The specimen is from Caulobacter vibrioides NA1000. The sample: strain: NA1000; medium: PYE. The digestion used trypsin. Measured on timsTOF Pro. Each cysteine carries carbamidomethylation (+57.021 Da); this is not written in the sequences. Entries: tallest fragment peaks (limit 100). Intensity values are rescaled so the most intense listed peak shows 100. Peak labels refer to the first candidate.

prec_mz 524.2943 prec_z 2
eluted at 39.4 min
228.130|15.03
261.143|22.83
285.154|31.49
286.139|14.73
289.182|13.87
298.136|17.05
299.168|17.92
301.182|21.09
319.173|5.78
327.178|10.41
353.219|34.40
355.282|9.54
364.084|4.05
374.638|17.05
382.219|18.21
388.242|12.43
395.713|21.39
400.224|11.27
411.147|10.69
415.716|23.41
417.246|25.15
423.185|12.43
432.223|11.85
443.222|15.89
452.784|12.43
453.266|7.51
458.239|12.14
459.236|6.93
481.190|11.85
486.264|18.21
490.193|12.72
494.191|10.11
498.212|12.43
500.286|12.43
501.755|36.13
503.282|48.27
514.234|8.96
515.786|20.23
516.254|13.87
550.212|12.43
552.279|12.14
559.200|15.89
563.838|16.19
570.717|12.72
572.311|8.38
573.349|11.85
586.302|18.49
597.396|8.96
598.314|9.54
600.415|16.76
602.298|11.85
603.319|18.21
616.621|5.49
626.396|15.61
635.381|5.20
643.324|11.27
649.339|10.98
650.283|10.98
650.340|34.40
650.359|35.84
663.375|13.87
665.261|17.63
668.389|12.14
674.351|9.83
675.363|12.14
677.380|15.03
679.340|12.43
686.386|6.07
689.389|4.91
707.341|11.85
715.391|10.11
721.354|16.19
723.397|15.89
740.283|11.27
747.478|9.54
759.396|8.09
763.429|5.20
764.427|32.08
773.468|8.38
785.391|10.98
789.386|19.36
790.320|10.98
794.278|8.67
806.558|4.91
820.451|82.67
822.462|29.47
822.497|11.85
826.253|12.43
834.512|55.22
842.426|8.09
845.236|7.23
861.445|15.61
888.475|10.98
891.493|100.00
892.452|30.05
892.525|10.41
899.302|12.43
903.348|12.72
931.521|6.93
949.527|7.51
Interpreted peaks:
  289.18 y3
  503.28 y5
  650.36 y6
  763.43 y7
  382.22 y7(2+)
  820.45 y8
  891.49 y9
  228.13 b3
  285.15 b4
  759.40 b8
  515.79 precursor-17(2+)
  286.14 int DVA
Sequence: GVAGLFDVAAK
Reliability: confident
PTMs: none
Formula: C48H78N12O14
Calculated monoisotopic mass: 1046.5760 Da
Error: -1.9 ppm
Share of listed intensity explained: 24%
Bond coverage: 6 of 10
Source protein: Outer membrane lipoprotein (CCNA_03806, A0A0H3CCK7)
Position in protein: 141-151
Species: Caulobacter vibrioides
Neutral mass: 1046.574 Da
Order not shown by the fragments: G1-V2, D7-V8, A9-K11